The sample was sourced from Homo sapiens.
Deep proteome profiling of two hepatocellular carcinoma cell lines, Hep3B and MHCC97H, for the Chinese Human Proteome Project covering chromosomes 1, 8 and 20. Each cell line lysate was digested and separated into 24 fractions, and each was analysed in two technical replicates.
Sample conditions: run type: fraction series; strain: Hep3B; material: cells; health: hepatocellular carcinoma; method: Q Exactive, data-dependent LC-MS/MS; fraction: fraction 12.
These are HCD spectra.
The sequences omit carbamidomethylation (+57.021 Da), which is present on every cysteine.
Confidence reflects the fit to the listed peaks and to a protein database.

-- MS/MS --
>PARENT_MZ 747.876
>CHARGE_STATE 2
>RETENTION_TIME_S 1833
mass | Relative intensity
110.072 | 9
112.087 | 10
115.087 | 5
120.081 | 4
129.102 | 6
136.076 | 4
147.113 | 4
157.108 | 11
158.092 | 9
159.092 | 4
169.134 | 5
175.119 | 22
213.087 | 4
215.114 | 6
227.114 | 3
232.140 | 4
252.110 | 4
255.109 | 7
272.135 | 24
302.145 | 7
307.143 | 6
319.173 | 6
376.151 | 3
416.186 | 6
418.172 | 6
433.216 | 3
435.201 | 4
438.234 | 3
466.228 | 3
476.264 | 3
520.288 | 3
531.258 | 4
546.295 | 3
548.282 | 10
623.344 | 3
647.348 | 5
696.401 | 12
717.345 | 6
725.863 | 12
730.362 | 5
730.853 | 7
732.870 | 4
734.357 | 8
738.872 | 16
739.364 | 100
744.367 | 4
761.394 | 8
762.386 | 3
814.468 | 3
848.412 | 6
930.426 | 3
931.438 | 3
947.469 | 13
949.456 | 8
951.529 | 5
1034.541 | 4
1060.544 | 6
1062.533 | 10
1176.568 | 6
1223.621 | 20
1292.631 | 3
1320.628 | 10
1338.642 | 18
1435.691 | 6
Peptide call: RDYIWNTLNSGR, firm
PTMs: none | Chemical formula: C65H99N21O20 | Calculated monoisotopic mass: 1493.7375 Da | Matched intensity: 78% | Protein: Citrate synthase, mitochondrial (CS, O75390) | Protein positions: 329-340 | Species: Homo sapiens | Neutral mass: 1493.737 Da
Interpreted peaks: p-NH3²⁺ (739.36) | b2 (272.14) | y1 (175.12) | y10 (1223.62) | y11 (1338.64) | p-H2O²⁺ (738.87) | y8 (947.47) | y1-H2O (157.11) | imm R-NH3 (112.09) | b11 (1320.63) | b8 (1062.53) | b4 (548.28) | y1-NH3 (158.09) | b5 (734.36) | b7 (949.46) | y7 (761.39) | b2-NH3 (255.11) | y3-NH3 (302.15) | y4-NH3 (416.19) | y2-NH3 (215.11) | b9 (1176.57) | y3 (319.17) | y9 (1060.54) | b5-NH3 (717.35) | b6 (848.41) | b3-NH3 (418.17) | y6 (647.35) | a8 (1034.54) | b4-NH3 (531.26) | imm W (159.09) | y7-NH3 (744.37) | imm Y (136.08) | b3 (435.20) | y2 (232.14) | y4 (433.22) | b7-H2O²⁺ (466.23) | a4 (520.29) | a11 (1292.63) | y5 (546.30) | b7-H2O (931.44) | y8-NH3 (930.43)